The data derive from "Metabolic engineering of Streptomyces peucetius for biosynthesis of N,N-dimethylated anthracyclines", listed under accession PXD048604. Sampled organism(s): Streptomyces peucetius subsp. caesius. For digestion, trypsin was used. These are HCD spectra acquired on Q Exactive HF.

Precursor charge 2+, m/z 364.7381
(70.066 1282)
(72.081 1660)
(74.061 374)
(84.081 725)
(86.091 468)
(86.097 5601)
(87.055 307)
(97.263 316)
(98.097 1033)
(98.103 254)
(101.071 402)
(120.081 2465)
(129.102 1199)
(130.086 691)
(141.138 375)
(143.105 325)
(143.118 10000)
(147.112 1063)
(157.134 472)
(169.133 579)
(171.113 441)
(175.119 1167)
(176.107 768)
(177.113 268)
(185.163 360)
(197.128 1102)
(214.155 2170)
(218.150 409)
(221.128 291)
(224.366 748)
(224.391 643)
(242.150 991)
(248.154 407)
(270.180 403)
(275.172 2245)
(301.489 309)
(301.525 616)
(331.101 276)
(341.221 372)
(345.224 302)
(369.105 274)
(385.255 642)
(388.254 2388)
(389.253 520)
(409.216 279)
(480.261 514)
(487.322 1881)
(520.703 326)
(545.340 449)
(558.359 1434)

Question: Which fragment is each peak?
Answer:
147.112  y1+
218.150  y2+
275.172  y3+
388.254  y4+
487.322  y5+
558.359  y6+
171.113  b1+
242.150  b2+
341.221  b3+
129.102  y1-H2O+
130.086  y1-NH3+
143.118  a1+
214.155  a2+
270.180  internal VIG
72.081  imm V
84.081  imm K-NH3
86.097  imm L/I

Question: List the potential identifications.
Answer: [Carbamidomethyl]-LAVIGAK (prob. 85%)

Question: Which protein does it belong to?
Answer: Dihydrolipoamide acetyltransferase component of pyruvate dehydrogenase complex (sucB, A0ABY6I6W8), residues 210 to 216.